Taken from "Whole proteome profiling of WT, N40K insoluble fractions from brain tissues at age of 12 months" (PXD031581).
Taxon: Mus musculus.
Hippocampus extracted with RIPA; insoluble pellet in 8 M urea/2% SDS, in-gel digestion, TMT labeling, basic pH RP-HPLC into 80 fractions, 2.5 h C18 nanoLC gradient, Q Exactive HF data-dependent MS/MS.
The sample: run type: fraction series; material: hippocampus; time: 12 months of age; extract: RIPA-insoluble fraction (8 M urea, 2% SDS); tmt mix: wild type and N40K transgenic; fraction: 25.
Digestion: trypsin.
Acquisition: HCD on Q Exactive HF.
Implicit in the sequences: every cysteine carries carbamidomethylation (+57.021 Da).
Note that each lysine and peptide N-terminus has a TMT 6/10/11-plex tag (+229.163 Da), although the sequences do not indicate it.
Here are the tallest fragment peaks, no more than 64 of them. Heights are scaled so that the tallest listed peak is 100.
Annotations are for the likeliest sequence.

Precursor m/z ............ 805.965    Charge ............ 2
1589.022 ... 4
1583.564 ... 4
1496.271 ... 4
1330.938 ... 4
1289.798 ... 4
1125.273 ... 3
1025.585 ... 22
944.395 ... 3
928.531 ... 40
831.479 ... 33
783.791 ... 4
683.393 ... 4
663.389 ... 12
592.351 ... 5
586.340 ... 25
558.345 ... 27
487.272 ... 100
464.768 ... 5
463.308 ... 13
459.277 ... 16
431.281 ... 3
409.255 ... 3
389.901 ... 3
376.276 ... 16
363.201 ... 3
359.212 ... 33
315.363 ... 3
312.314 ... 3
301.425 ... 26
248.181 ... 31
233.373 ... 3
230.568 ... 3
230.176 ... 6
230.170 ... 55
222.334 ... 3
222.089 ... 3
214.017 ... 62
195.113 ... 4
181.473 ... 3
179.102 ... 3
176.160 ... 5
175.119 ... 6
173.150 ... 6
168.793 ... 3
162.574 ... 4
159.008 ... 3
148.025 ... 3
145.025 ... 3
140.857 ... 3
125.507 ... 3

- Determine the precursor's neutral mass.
  The neutral mass is 1609.915 Da, from (m/z − 1.00728) × 2.

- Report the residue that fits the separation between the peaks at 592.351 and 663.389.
  Delta = 71.038; match: alanine (A) (residue mass 71.037).

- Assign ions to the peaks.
  376.276 -> y1 +K, 463.308 -> y2 +S, 592.351 -> y3 +E, 663.389 -> y4 +A, 831.479 -> y6 +PA, 928.531 -> y7 +P, 464.768 -> y7^2, 1025.585 -> y8 +P, 359.212 -> b1 +E, 487.272 -> b2 +Q, 586.340 -> b3 +V, 683.393 -> b4 +P, 459.277 -> a2, 558.345 -> a3, 195.113 -> int(PP), 363.201 -> int(PPPA), 230.170 -> tag ion

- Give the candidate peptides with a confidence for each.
  EQVPPPAAESK (confident)

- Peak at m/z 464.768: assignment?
  It is y7^2 at m/z 464.768: the last 7 residues (PPAAESK), charge 2+.